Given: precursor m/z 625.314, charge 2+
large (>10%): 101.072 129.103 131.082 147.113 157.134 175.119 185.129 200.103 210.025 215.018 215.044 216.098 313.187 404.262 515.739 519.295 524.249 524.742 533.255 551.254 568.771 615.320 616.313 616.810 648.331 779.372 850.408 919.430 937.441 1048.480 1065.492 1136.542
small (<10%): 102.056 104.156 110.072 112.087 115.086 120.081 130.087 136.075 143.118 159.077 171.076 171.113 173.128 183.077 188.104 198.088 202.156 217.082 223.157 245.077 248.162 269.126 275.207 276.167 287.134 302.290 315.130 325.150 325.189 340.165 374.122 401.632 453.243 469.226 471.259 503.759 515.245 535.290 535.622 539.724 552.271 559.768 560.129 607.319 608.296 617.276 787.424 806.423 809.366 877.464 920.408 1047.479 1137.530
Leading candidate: IAQSAMEDRTK, 99%
PTMs: none | Calculated monoisotopic mass: 1248.6132 Da | Bond coverage: 10 of 10 | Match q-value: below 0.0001 | Taxon: Ectocarpus siliculosus | Measured neutral mass: 1248.613 Da
Fragment ions:
- immonium Q, 101.072
- immonium E, 102.056
- immonium R-NH3, 112.087
- y1-H2O, 129.103
- y1-NH3, 130.087
- int SA-CO, 131.082
- y1, 147.113
- a2, 157.134
- int SA, 159.077
- b2, 185.129
- int QS-CO, 188.104
- int QS-H2O, 198.088
- int AQ, 200.103
- int QS, 216.098
- int ED-CO, 217.082
- int ED, 245.077
- y2, 248.162
- int AQS-H2O, 269.126
- int AQS, 287.134
- b3, 313.187
- y3, 404.262
- b5-H2O, 453.243
- y8 2+, 469.226
- b5, 471.259
- y4, 519.295
- y9-H2O 2+, 524.249
- y9-NH3 2+, 524.742
- y9 2+, 533.255
- b10 2+, 552.271
- y10-H2O 2+, 559.768
- y10 2+, 568.771
- precursor-H2O 2+, 616.313
- precursor-NH3 2+, 616.810
- y5, 648.331
- y6, 779.372
- y7, 850.408
- y8-H2O, 919.430
- y8-NH3, 920.408
- y8, 937.441
- y9-H2O, 1047.479
- y9-NH3, 1048.480
- y9, 1065.492
- y10, 1136.542

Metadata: This one is from Ectocarpus siliculosus. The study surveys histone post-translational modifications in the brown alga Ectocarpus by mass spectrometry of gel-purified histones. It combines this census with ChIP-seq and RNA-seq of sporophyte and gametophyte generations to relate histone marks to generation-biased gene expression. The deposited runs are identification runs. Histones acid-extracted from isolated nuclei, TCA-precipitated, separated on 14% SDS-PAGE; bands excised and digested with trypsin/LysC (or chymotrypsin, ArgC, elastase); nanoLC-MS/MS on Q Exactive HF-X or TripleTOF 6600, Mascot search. Conditions of this sample: strain: Ec32; material: histones from isolated nuclei; extract: acid-extracted histones, SDS-PAGE gel band, protease digest. Digestion of the proteins employed trypsin. Fragmentation by HCD; spectra measured on Q Exactive HF-X.